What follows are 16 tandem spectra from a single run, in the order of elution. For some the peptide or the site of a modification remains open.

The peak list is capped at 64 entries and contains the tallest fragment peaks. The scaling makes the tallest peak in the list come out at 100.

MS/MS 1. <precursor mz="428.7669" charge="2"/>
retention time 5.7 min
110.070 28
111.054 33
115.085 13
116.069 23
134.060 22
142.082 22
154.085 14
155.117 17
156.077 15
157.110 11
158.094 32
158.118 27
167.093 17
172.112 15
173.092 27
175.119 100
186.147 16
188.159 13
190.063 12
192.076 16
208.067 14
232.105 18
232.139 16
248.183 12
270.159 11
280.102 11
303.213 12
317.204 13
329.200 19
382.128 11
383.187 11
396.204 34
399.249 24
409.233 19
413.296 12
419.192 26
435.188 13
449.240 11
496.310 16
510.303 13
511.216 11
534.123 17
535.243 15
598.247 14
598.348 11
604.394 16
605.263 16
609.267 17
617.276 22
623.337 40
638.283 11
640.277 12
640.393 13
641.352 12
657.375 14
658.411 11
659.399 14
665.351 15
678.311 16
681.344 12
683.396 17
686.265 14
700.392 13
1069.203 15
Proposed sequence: no confident match

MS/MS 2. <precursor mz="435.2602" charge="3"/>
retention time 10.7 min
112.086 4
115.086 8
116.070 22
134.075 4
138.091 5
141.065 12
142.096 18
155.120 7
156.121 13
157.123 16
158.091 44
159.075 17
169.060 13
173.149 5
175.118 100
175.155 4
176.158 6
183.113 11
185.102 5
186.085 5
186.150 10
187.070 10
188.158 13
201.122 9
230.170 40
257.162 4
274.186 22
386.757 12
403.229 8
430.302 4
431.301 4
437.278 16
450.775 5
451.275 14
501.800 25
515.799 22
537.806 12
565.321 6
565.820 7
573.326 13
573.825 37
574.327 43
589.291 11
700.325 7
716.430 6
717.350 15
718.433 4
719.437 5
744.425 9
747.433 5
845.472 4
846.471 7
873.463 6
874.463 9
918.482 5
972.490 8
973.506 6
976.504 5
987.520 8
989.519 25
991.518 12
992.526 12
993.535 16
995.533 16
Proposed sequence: [+229.1629]-K[+229.1629]QGEEVR
Confidence: strong, 95%
Alternative assignments: nothing close
Residues the ladder does not order: none
Ions assigned:
y1+: 175.118
y2+: 274.186
y3+: 403.229
y5+: 589.291
y6+: 717.350
b3++: 386.757
b4++: 451.275
b5++: 515.799
y1-NH3+: 158.091
y2-NH3+: 257.162
y6-NH3+: 700.325
Imm-R-NH3: 112.086
cleaved tag: 230.170

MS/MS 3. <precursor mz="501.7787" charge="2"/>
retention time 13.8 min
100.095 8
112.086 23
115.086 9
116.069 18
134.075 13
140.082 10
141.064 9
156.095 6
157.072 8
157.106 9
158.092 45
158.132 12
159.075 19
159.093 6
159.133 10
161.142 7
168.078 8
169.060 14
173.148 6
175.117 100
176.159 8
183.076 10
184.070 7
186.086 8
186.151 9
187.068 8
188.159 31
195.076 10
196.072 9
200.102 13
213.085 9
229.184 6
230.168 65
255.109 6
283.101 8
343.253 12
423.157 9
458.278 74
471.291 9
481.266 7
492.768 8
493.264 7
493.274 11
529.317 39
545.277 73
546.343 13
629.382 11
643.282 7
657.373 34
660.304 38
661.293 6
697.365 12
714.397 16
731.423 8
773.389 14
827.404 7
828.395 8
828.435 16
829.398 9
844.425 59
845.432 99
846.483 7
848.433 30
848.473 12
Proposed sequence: [+229.1629]-LDAQGNR
Confidence: moderate, 75%
Alternative assignments: nothing close
Ions assigned:
y1+: 175.117
y5+: 545.277
y6+: 660.304
b1+: 343.253
b2+: 458.278
b3+: 529.317
b4+: 657.373
b5+: 714.397
b6+: 828.435
y1-H2O+: 157.106
y1-NH3+: 158.092
y6-NH3+: 643.282
b5-NH3+: 697.365
a4+: 629.382
p-H2O++: 492.768
p-NH3++: 493.264
Imm-R-NH3: 112.086
cleaved tag: 230.168
y1-NH3+ iso1: 159.093

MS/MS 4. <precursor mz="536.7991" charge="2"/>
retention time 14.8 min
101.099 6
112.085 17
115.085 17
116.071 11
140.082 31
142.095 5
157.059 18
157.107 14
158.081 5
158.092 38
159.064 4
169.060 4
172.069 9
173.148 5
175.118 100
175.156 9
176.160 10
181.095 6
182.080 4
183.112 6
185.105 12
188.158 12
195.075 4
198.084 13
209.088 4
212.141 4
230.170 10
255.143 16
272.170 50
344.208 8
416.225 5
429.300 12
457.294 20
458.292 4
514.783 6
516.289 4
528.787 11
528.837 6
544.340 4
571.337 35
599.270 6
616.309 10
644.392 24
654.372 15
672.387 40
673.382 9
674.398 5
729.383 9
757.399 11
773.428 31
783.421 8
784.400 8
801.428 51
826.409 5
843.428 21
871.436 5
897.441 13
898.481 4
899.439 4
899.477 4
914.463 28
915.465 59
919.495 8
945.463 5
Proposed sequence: [+229.1629]-NLNTEPR
Confidence: moderate, 75%
Alternative assignments: nothing close
Ions assigned:
y1+: 175.118
y2+: 272.170
y5+: 616.309
y6+: 729.383
b1+: 344.208
b2+: 457.294
b3+: 571.337
b4+: 672.387
b5+: 801.428
b6+: 898.481
y1-H2O+: 157.107
y1-NH3+: 158.092
y2-NH3+: 255.143
y5-NH3+: 599.270
b4-H2O+: 654.372
b5-H2O+: 783.421
b5-NH3+: 784.400
a2+: 429.300
a4+: 644.392
a5+: 773.428
Imm-R-NH3: 112.085
cleaved tag: 230.170
b6+ iso1: 899.477

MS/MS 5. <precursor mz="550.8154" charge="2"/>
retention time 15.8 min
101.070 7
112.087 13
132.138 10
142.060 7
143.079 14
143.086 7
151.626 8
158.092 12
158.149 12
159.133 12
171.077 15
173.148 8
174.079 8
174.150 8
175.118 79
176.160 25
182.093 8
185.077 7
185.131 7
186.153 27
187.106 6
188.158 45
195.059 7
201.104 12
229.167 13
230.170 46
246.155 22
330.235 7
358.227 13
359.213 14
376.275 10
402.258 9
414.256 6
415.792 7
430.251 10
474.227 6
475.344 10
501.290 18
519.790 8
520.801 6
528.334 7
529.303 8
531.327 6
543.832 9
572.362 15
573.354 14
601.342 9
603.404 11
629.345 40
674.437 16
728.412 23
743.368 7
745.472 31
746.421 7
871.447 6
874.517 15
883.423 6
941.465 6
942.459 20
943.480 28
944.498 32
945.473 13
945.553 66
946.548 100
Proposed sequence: not identified

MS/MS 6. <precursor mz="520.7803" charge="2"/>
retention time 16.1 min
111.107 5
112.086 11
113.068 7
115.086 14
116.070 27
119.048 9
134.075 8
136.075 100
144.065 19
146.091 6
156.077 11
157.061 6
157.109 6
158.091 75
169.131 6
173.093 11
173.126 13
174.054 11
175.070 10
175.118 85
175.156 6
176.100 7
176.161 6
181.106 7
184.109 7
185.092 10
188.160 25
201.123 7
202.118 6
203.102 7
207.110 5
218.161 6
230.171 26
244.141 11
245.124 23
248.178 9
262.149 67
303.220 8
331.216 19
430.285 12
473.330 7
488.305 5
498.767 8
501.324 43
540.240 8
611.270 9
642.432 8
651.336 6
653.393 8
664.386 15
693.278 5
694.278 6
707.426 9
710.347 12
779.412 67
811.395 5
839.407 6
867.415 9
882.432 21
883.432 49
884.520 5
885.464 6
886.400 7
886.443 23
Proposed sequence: [+229.1629]-TVAYDSR
Confidence: moderate, 80%
Alternative assignments: nothing close
Ions assigned:
y1+: 175.118
y2+: 262.149
y4+: 540.240
y5+: 611.270
y6+: 710.347
b1+: 331.216
b2+: 430.285
b3+: 501.324
b4+: 664.386
b5+: 779.412
y1-H2O+: 157.109
y1-NH3+: 158.091
y2-H2O+: 244.141
y2-NH3+: 245.124
a1+: 303.220
a3+: 473.330
Imm-R-NH3: 112.086
Imm-Y: 136.075
cleaved tag: 230.171

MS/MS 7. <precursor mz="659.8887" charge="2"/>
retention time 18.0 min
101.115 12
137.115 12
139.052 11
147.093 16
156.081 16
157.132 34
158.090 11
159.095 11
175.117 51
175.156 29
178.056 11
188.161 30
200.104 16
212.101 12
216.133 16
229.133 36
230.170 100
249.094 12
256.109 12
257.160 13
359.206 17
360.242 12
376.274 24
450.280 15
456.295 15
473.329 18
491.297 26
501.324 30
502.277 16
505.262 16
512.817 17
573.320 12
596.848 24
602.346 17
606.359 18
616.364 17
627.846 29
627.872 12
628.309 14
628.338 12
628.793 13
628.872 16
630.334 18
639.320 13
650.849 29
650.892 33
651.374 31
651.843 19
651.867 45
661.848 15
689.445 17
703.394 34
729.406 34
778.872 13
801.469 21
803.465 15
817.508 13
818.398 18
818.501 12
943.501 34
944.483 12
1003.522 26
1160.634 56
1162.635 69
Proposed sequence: [+229.1629]-GSQQVVDK[+229.1629]
Confidence: weak, 50%
Alternative assignments: nothing close
Ions assigned:
y1+: 376.274
y2+: 491.297
y4+: 689.445
y5+: 817.508
b3+: 502.277
b4+: 630.334
b5+: 729.406
b7+: 943.501
a4+: 602.346
p-H2O++: 650.892
p-NH3++: 651.374
cleaved tag: 230.170

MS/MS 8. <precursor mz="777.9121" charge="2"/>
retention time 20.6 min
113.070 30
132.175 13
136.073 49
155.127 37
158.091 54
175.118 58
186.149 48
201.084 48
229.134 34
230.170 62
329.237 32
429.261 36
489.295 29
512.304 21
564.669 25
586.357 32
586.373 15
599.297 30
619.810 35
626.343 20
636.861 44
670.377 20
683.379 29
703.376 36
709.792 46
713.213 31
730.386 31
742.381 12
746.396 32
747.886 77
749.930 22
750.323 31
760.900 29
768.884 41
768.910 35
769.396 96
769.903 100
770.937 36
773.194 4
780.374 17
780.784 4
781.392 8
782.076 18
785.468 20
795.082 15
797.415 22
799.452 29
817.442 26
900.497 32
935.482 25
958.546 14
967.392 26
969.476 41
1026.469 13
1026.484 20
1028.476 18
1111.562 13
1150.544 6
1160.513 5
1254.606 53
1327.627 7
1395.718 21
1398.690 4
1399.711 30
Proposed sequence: unassigned

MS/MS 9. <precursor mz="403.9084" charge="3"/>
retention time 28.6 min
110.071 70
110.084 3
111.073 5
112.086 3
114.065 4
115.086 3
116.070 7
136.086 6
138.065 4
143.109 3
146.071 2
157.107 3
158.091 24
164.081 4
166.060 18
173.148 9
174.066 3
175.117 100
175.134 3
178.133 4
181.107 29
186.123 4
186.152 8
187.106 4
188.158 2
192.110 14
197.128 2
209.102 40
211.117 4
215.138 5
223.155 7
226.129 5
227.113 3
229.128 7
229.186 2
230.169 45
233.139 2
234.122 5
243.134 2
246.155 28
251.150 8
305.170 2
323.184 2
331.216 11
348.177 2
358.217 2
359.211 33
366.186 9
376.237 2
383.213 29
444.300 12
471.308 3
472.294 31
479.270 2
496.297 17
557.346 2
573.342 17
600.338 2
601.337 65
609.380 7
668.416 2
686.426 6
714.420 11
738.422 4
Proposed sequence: [+229.1629]-EIELIHAR
Confidence: weak, 50%
Alternative assignments: [+229.1629]-ELELIHAR (weak, 50%)
Ions assigned, assuming the first:
y1+: 175.117
y2+: 246.155
y3+: 383.213
y3++: 192.110
y4+: 496.297
y5+: 609.380
y6+: 738.422
b1+: 359.211
b2+: 472.294
b3+: 601.337
b4+: 714.420
y1-H2O+: 157.107
y1-NH3+: 158.091
y2-NH3+: 229.128
y3-NH3+: 366.186
y4-NH3+: 479.270
a1+: 331.216
a2+: 444.300
a3+: 573.342
a4+: 686.426
int HA-CO: 181.107
int HA: 209.102
int IE-CO: 215.138
int IH-CO: 223.155
int IE: 243.134
int IH: 251.150
Imm-H: 110.071
Imm-R-NH3: 112.086
cleaved tag: 230.169
Imm-H iso1: 111.073

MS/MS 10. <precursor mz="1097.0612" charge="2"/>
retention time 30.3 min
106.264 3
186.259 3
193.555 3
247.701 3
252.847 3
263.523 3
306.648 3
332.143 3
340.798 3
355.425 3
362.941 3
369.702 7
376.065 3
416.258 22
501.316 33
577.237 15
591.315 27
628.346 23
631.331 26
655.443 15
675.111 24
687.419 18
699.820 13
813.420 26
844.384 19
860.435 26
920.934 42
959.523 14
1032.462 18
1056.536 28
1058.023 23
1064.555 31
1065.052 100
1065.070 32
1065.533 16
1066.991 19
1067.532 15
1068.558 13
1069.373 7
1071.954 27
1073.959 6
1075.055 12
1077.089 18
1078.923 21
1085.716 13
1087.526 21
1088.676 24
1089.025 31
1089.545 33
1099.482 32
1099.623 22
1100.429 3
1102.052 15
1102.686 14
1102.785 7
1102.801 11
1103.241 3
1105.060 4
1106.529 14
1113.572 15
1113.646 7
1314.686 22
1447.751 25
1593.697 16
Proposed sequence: [+229.1629]-LASVSANSEATAM[+15.9949]SPDQLR
Confidence: weak, 45%
Alternative assignments: nothing close
Ions assigned:
y3+: 416.258
y5+: 628.346
y15+: 1593.697
b3+: 501.316
b5+: 687.419
b8+: 959.523
y7-H2O+: 844.384
y10-H2O+: 1087.526

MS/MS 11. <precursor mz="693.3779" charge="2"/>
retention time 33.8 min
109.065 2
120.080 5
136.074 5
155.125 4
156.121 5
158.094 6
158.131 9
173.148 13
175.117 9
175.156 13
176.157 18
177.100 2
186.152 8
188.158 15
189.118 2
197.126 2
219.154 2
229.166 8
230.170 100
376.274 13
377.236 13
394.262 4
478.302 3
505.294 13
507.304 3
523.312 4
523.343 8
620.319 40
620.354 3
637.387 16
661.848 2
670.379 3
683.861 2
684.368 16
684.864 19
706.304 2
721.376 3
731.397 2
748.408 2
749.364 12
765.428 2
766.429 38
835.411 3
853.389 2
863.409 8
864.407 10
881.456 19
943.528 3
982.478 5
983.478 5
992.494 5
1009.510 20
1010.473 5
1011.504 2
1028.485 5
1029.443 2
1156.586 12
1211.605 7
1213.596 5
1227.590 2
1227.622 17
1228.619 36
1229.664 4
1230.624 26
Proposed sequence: [+229.1629]-FQDENFK[+229.1629]
Confidence: strong, 95%
Alternative assignments: nothing close
Residues the ladder does not order: none
Ions assigned:
y1+: 376.274
y2+: 523.343
y3+: 637.387
y4+: 766.429
y5+: 881.456
y6+: 1009.510
b1+: 377.236
b2+: 505.294
b3+: 620.319
b4+: 749.364
b5+: 863.409
b6+: 1010.473
y3-NH3+: 620.354
y4-H2O+: 748.408
y6-NH3+: 992.494
a5+: 835.411
a6+: 982.478
p-H2O++: 684.368
p-NH3++: 684.864
Imm-F: 120.080
cleaved tag: 230.170
a6+ iso1: 983.478

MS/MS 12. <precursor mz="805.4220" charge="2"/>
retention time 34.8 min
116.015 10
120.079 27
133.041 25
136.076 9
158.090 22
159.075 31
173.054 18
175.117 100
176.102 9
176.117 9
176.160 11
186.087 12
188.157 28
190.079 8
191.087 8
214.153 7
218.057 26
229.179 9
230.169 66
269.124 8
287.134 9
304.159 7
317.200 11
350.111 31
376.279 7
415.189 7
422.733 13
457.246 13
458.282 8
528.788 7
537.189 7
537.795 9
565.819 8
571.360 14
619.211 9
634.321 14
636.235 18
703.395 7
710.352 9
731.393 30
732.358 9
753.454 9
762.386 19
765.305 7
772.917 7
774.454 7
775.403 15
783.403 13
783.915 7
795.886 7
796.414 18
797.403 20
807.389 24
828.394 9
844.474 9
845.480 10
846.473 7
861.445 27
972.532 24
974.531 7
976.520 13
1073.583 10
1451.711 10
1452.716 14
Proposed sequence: [+229.1629]-SSTEQVFQLGER
Confidence: moderate, 80%
Alternative assignments: nothing close
Ions assigned:
y1+: 175.117
y2+: 304.159
y8+: 976.520
b1+: 317.200
b4+: 634.321
b5+: 762.386
b6+: 861.445
y1-NH3+: 158.090
y2-NH3+: 287.134
y6-NH3+: 732.358
p-H2O++: 796.414
Imm-F: 120.079
cleaved tag: 230.169

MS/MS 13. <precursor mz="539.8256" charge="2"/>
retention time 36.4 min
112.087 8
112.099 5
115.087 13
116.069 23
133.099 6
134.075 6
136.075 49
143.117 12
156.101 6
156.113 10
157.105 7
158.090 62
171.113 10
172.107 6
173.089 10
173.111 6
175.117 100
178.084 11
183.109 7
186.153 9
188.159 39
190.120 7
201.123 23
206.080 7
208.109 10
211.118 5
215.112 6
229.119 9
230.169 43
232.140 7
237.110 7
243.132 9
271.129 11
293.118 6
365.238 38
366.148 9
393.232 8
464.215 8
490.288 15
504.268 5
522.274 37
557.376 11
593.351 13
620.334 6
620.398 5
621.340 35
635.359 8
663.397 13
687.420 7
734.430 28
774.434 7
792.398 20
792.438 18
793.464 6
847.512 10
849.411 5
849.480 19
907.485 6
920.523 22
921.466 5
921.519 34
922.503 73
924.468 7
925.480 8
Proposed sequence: [+229.1629]-YEVILGR
Confidence: moderate, 65%
Alternative assignments: nothing close
Ions assigned:
y1+: 175.117
y2+: 232.140
y5+: 557.376
b1+: 393.232
b2+: 522.274
b3+: 621.340
b4+: 734.430
b5+: 847.512
y1-NH3+: 158.090
y2-NH3+: 215.112
b2-H2O+: 504.268
a1+: 365.238
a3+: 593.351
Imm-R-NH3: 112.087
Imm-Y: 136.075
cleaved tag: 230.169

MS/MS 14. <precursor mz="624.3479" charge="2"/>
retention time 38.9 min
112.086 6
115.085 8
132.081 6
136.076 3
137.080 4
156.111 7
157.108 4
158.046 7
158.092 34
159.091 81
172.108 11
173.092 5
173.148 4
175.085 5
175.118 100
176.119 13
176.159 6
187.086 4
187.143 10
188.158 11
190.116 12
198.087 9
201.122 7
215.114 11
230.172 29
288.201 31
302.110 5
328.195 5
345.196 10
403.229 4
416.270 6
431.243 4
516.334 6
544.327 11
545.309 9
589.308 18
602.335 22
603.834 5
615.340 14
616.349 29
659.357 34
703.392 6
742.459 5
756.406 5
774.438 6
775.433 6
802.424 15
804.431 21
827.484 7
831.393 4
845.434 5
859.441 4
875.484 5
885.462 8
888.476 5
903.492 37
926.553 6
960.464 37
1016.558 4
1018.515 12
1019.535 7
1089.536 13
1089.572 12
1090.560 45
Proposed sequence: [+229.1629]-DVTAWTIGR
Confidence: very strong, 98%
Alternative assignments: nothing close
Residues the ladder does not order: none
Ions assigned:
y1+: 175.118
y6+: 703.392
y7+: 804.431
b1+: 345.196
b3+: 545.309
b4+: 616.349
b5+: 802.424
b6+: 903.492
b7+: 1016.558
y1-H2O+: 157.108
y1-NH3+: 158.092
y2-NH3+: 215.114
y3-NH3+: 328.195
b6-H2O+: 885.462
a2+: 416.270
a5+: 774.438
a6+: 875.484
p-H2O++: 615.340
int TA: 173.092
int VT: 201.122
Imm-R-NH3: 112.086
Imm-W: 159.091
cleaved tag: 230.172
Another precursor seems to contribute: [+229.1629]-GSGIDWDLR, 2+, precursor 624.33. Ions: y2+ 288.201, y3+ 403.229, b3+ 431.243, b4+ 544.327, y4+ 589.308, b5+ 659.357, b6+ 845.434, b7+ 960.464

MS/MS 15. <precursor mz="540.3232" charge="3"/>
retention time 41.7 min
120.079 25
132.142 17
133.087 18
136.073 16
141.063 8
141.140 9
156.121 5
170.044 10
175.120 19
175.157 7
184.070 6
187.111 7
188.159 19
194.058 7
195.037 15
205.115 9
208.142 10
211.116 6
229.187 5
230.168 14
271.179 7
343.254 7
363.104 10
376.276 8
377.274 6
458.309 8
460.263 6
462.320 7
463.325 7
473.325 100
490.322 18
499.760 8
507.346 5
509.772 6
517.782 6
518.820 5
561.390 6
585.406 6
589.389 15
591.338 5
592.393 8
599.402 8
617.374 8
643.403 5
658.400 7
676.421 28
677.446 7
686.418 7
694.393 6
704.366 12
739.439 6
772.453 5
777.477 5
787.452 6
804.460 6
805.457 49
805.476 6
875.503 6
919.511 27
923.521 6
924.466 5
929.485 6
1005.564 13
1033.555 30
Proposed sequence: [+229.1629]-IFVSENNLPK[+229.1629]
Confidence: very strong, 99%
Alternative assignments: nothing close
Residues the ladder does not order: none
Ions assigned:
y1+: 376.276
y2+: 473.325
b1+: 343.254
b2+: 490.322
b3+: 589.389
b4+: 676.421
b5+: 805.457
b6+: 919.511
b7+: 1033.555
b4-H2O+: 658.400
b5-H2O+: 787.452
a2+: 462.320
a3+: 561.390
Imm-F: 120.079
cleaved tag: 230.168

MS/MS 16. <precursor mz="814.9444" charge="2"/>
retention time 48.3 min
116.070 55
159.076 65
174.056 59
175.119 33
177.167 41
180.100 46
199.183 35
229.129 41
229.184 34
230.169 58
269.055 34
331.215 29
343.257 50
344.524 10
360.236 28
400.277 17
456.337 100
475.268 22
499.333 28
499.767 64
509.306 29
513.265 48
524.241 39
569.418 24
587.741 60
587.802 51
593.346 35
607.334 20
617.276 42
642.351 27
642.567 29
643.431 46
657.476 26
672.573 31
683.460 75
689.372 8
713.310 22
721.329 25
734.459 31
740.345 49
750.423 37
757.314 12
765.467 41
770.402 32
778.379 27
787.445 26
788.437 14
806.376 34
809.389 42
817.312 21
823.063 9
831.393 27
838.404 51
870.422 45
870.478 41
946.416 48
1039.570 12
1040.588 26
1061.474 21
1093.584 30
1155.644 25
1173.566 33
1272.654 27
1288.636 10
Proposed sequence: [+229.1629]-LILNPEMDDLAR
Confidence: moderate, 75%
Alternative assignments: nothing close
Ions assigned:
y1+: 175.119
y8+: 946.416
y10+: 1173.566
b1+: 343.257
b2+: 456.337
b3+: 569.418
b4+: 683.460
b7+: 1040.588
b8+: 1155.644
y2-NH3+: 229.129
cleaved tag: 230.169

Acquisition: Sample conditions: organism: Haematococcus pluvialis; material: extracellular vesicles from culture medium; treatment: high light (350 µmol/m2/s) and sodium acetate (45 mM) stress; extract: exosome protein extraction kit, tryptic peptides; method: TMT labelling, HPLC fractionation, LC-MS/MS. The enzyme used for digestion was trypsin.